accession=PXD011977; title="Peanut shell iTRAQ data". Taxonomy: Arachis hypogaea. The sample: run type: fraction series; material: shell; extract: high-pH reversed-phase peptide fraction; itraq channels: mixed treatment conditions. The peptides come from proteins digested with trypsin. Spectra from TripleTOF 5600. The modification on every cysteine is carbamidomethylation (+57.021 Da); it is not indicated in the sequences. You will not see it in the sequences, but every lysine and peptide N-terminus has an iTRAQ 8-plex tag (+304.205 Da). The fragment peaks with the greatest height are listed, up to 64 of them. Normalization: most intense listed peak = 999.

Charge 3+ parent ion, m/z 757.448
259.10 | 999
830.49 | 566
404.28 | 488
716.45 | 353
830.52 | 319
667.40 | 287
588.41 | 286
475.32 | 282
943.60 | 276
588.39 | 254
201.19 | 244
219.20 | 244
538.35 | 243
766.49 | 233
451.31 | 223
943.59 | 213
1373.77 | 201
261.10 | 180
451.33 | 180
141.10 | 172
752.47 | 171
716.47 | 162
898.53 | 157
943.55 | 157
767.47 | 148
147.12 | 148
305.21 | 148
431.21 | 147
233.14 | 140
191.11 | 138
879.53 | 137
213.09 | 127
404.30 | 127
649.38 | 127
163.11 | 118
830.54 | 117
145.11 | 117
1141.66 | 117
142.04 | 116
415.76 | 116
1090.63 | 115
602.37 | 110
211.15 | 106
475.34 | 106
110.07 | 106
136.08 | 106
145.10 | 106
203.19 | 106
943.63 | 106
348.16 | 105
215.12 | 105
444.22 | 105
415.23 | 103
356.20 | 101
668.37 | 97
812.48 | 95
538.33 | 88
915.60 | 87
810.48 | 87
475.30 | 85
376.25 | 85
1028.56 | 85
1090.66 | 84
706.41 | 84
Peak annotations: {"451.31": "y1+ +K", "538.35": "y2+ +S", "667.40": "y3+ +E", "879.53": "y5+ +LV", "898.53": "y13++", "404.28": "b1+ +V", "475.32": "b2+ +A", "588.41": "b3+ +L", "716.47": "b4+ +Q", "830.49": "b5+ +N", "943.59": "b6+ +I", "1090.66": "b7+ +F", "649.38": "y3-H2O+", "812.48": "b5-H2O+", "1373.77": "b10-H2O+", "915.60": "a6+"}
Top candidate: VALQNIFAETLVESK (very strong, 99%)
Elemental formula: C89[13C]14H172N24[15N]2O30 | Explained intensity: 32% | Protein: histone acetyltransferase (Ahy_A03g011405, A0A445DQM7) | Precursor neutral mass: 2269.322 Da | Order taken from the database: A8-T10, L11-V12